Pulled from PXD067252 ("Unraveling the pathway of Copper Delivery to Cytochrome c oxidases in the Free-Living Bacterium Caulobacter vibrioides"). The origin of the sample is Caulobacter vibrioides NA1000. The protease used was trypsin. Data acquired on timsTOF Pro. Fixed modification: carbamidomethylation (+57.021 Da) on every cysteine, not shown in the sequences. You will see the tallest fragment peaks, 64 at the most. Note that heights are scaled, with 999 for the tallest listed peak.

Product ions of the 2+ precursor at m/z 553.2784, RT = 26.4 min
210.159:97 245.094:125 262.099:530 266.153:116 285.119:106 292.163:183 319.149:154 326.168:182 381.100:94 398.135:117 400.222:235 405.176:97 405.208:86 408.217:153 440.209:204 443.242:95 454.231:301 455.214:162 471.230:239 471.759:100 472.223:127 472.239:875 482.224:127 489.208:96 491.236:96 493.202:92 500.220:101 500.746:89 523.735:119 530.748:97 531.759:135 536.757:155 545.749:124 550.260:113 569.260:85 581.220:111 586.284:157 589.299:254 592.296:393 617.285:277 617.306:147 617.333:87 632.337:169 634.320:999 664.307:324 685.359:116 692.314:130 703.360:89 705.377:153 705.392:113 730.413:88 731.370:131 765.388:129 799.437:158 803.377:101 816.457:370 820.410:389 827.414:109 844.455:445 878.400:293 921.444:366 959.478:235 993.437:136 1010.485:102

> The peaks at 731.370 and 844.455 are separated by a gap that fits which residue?
Measured gap 113.085 versus residue mass 113.084: a match to leucine or isoleucine (L/I).

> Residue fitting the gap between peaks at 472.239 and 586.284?
Gap 114.045: asparagine (N), residue mass 114.043.

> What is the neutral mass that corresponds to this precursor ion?
Applying (m/z − 1.00728) × 2 yields 1104.542 Da.

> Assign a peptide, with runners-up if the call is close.
YKVENPIDQ
Probability: 0.99

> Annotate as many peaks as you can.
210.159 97 none
245.094 125 none
262.099 530 y2
266.153 116 none
285.119 106 none
292.163 183 b2
319.149 154 none
326.168 182 internal PID
381.100 94 none
398.135 117 none
400.222 235 none
405.176 97 none
405.208 86 none
408.217 153 none
440.209 204 none
443.242 95 none
454.231 301 y4-H2O
455.214 162 y4-NH3
471.230 239 none
471.759 100 none
472.223 127 none
472.239 875 y4
482.224 127 none
489.208 96 none
491.236 96 none
493.202 92 none
500.220 101 none
500.746 89 none
523.735 119 none
530.748 97 none
531.759 135 none
536.757 155 none
545.749 124 none
550.260 113 none
569.260 85 y5-NH3
581.220 111 none
586.284 157 y5
589.299 254 none
592.296 393 none
617.285 277 b5-NH3
617.306 147 none
617.333 87 none
632.337 169 none
634.320 999 b5
664.307 324 none
685.359 116 none
692.314 130 none
703.360 89 none
705.377 153 none
705.392 113 none
730.413 88 none
731.370 131 b6
765.388 129 none
799.437 158 none
803.377 101 none
816.457 370 a7
820.410 389 none
827.414 109 b7-NH3
844.455 445 b7
878.400 293 none
921.444 366 none
959.478 235 b8
993.437 136 none
1010.485 102 none